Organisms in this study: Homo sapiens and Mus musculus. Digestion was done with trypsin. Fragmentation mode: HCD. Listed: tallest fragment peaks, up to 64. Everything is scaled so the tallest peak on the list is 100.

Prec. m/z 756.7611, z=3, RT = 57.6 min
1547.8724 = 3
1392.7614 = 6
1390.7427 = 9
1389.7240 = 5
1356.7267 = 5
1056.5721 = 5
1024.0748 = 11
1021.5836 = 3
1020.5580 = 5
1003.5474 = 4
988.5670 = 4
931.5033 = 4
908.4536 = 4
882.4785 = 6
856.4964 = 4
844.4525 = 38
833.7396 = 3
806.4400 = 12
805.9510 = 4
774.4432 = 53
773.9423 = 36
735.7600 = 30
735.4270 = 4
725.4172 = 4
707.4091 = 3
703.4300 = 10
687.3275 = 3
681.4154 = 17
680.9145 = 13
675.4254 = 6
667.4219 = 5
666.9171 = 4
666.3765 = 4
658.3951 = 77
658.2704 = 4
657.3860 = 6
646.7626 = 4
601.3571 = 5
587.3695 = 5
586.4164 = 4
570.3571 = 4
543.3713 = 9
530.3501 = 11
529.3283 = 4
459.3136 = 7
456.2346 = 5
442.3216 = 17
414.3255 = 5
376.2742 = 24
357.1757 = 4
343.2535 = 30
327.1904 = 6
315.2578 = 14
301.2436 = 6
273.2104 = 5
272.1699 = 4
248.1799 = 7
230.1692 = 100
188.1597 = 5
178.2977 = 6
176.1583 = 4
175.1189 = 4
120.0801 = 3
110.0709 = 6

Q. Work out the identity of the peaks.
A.
y1: 376.2742
y5: 908.4536
y9^2: 805.9510
b1: 343.2535
b2: 442.3216
b3: 543.3713
b4: 658.3951
b6: 856.4964
b8^2: 680.9145
y2-CH4SO: 459.3136
y3-CH4SO: 587.3695
y5-CH4SO: 844.4525
y9-CH4SO^2: 773.9423
a1: 315.2578
a2: 414.3255
parent-CH4SO^3: 735.4270
internal-PTFK(+229.16): 703.4300
F immonium: 120.0801
whole tag: 230.1692
b8^2 M+1: 681.4154
y9-CH4SO^2 M+1: 774.4432

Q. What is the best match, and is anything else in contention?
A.
1) (+229.16)-LVTDPTFK(+229.16)PC(+57.02)QM(+15.99)K(+229.16), almost certain, 99%

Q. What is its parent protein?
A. Presequence protease, mitochondrial (Pitrm1, Q8K411, Mus musculus), residues 841 to 853.

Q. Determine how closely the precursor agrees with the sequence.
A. A theoretical m/z of 756.7615 puts the error at -0.5 ppm.

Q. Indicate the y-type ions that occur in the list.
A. y1, y5 and y9.